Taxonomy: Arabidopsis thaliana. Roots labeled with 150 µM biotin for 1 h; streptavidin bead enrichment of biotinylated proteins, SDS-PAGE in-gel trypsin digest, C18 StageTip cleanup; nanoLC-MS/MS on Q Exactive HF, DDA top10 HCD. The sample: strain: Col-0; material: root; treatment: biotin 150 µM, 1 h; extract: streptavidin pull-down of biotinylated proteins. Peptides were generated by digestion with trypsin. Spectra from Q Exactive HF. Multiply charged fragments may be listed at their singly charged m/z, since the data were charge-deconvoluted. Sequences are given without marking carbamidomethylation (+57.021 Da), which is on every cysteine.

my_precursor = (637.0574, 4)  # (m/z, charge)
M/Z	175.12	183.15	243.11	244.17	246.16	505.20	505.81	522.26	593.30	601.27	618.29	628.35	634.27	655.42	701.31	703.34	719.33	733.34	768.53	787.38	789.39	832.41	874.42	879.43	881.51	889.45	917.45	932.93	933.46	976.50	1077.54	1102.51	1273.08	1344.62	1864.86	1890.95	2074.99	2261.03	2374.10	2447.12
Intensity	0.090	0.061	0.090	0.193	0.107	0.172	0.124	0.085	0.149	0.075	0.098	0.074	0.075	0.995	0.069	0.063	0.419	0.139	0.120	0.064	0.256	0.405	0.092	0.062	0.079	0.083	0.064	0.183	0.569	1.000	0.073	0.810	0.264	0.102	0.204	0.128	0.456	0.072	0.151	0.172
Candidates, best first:
1. VANGEPLPLSQSEVPMSGHAFEAR plus a sodium ion in place of a proton (+21.982 Da), site not determined | 40%
Annotation: {"y1": 175.12, "internal ANG": 243.11, "y2": 246.16, "y4": 522.26, "y5": 593.30, "y7": 787.38, "y8": 874.42, "y17^2": 932.93, "y10": 1102.51, "b13": 1344.62, "y17": 1864.86, "y19": 2074.99, "y21": 2261.03}